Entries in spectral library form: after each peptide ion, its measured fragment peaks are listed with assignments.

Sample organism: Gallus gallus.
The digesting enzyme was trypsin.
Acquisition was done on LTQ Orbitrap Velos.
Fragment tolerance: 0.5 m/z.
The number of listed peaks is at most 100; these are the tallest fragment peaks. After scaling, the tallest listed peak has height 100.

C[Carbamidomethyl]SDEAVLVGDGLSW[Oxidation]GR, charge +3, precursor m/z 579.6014
208.73: 7
213.25: 7
232.09: 11 "y2"
366.06: 5
376.29: 8
385.08: 8
388.17: 24
412.17: 5
414.43: 5
416.26: 83 "y3-H2O"
417.20: 5 "y3-H2O isotope"
422.73: 6
423.41: 6
430.36: 19
432.41: 14 "y8++"
434.39: 19 "y3"
437.67: 27 "b8++"
438.47: 7
457.67: 5
460.60: 7
466.57: 13 "b9++"
472.81: 9
475.24: 9
481.72: 24 "y9++"
486.61: 6
488.64: 6
489.47: 9
490.42: 10
500.88: 5
503.29: 12 "y4-H2O"
504.33: 7
507.60: 6
515.32: 6
516.56: 7
517.44: 5
518.69: 7
521.44: 51 "y4"
522.26: 8 "y4 isotope"
529.42: 13
530.36: 6
531.33: 6
535.45: 6
536.92: 7
538.36: 17 "y10++"
539.34: 5
541.34: 8
543.73: 36
544.41: 100
545.69: 12
547.66: 12
548.96: 10
552.36: 18 "b11++"
600.44: 7
608.81: 22 "b12++"
617.34: 17 "y5-NH3"
624.50: 5
632.44: 10
634.46: 8 "y5"
635.09: 5
642.52: 15
644.35: 10 "b6-H2O"
652.38: 53 "b13++"
662.24: 51 "b6"
663.33: 6 "b6 isotope"
673.24: 6
673.88: 8
680.74: 8
681.46: 10
691.47: 18 "y6"
694.15: 5
705.23: 7
709.59: 35
713.58: 7
715.48: 13
730.69: 10
731.48: 25
743.32: 6
745.01: 7
752.72: 6
753.36: 7
754.06: 9
757.31: 6
761.22: 6
761.87: 13
762.87: 14
775.40: 58 "b7"
776.35: 9 "b7 isotope"
782.61: 8
788.37: 8
806.55: 15 "y7"
811.48: 7
845.55: 23
856.63: 5
863.58: 35 "y8"
864.45: 8 "y8 isotope"
874.48: 55 "b8"
875.78: 12
893.49: 6
1006.58: 11
1103.42: 15 "b11"
Probability correct: 0.90